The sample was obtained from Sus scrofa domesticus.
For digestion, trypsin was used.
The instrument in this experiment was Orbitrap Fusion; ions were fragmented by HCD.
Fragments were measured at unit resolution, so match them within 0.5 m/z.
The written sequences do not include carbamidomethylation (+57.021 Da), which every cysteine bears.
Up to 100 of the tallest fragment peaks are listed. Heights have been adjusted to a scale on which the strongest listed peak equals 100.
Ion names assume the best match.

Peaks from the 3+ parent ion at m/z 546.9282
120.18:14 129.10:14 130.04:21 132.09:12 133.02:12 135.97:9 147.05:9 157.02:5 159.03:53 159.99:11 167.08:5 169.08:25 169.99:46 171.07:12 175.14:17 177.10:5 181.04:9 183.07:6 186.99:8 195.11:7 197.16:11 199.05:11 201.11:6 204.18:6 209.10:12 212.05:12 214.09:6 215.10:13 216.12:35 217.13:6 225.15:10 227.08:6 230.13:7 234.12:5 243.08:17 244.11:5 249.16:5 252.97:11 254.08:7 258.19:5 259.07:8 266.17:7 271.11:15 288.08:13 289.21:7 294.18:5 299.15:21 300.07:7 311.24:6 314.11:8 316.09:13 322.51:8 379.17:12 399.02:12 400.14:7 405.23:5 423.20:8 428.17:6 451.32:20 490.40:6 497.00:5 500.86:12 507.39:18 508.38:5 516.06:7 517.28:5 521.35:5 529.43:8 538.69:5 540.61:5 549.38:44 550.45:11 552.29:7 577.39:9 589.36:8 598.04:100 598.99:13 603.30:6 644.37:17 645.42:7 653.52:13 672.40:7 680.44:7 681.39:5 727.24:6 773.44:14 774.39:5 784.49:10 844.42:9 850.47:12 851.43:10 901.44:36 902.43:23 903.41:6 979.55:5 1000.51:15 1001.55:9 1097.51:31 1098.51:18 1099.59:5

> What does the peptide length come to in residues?
A total of 14 residues.

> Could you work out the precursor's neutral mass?
Multiplying (m/z − 1.00728) by 3 gives a neutral mass of 1637.763 Da.

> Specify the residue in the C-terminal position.
Arginine (R).

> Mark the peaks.
y1 +R = 175.14 | y3 +GF = 379.17 | y4 +Q = 507.39 | y5 +H = 644.37 | y6 +E = 773.44 | y7 +A = 844.42 | y8 +G = 901.44 | y8++ = 451.32 | y9 +V = 1000.51 | y9++ = 500.86 | y10 +P = 1097.51 | y10++ = 549.38 | y11++ +P = 598.04 | b2 +WE = 316.09 | y12-H2O++ = 653.52 | a2 = 288.08 | Imm-F = 120.18 | Imm-W = 159.03 | y4 isotope = 508.38 | y5 isotope = 645.42 | y6 isotope = 774.39 | y8 isotope = 902.43 | y9 isotope = 1001.55 | y10 isotope = 1098.51

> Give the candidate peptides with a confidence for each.
WEEPPVGAEHQGFR
How sure: almost certain, 99%

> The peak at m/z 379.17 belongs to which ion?
Ion y3 is the peak at m/z 379.17: the last 3 residues (GFR), charge 1+.

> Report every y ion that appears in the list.
y1, y3, y4, y5, y6, y7, y8, y9, y10 and y11.